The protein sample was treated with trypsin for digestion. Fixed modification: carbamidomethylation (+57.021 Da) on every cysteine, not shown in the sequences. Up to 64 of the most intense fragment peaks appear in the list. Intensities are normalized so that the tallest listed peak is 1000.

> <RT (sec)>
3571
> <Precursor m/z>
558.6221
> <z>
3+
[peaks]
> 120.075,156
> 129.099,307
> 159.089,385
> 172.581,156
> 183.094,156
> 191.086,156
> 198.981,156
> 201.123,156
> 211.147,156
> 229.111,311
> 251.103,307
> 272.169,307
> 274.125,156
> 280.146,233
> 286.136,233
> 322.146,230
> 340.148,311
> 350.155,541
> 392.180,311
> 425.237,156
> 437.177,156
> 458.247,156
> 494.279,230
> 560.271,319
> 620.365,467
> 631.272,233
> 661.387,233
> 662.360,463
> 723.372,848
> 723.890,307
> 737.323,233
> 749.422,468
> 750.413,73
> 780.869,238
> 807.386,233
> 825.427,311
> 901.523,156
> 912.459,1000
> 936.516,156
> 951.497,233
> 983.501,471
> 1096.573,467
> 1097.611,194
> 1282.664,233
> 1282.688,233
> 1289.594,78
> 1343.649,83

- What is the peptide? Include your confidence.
  LDYWLAYETIMKK (very strong, 99%)

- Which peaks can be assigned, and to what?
    620.365 y5
  749.422 y6
  912.459 y7
  983.501 y8
  1096.573 y9
  1282.688 y10
  723.372 y11++
  780.869 y12++
  229.111 b2
  392.180 b3
  129.099 y1-H2O
  201.123 a2
  159.089 imm. W
  750.413 y6 isotope

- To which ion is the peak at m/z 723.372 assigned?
  m/z 723.372: y11++, the last 11 residues (YWLAYETIMKK), charge 2+.